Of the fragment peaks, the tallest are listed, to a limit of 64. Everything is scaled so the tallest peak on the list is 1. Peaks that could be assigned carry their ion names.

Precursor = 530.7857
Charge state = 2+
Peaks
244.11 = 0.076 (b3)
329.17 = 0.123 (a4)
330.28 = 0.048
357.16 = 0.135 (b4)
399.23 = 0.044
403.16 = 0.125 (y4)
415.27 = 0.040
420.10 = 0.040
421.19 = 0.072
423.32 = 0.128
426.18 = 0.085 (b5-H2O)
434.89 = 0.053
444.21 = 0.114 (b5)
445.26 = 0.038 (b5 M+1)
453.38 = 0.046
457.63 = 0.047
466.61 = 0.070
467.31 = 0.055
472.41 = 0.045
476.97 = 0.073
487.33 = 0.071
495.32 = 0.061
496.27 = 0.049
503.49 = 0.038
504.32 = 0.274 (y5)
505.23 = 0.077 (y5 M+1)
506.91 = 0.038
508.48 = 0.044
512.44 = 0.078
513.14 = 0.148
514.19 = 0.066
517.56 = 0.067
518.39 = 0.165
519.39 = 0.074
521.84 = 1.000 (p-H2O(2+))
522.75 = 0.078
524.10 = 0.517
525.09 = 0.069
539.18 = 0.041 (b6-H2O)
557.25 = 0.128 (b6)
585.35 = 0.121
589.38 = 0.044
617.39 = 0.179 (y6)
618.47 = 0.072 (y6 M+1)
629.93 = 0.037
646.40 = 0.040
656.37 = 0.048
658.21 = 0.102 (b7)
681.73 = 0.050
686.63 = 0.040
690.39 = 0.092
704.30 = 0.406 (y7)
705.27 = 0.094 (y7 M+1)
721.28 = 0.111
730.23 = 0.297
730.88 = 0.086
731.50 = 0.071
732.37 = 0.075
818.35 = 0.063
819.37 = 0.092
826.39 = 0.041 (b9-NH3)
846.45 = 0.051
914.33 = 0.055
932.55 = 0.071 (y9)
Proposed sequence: GADLSLTNAAK - 0.99
Modified residues: none
Matched intensity: 46%
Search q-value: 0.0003
Protein match: Thylakoid lumenal 15 kDa protein 1, chloroplastic (KP509_01G001200, A0A8T2VD58)
Taxon: Ceratopteris richardii
Order not fixed by the main ion series: G1-A2, N8-K11

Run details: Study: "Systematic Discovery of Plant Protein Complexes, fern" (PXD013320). The sample analysed here came from Ceratopteris richardii. Conditions of this sample: run type: fraction series; material: frond extract; extract: native extract, size exclusion chromatography. enzyme=trypsin. MS instrument: Orbitrap Fusion. Low-resolution MS/MS; allow 0.5 m/z on fragment masses.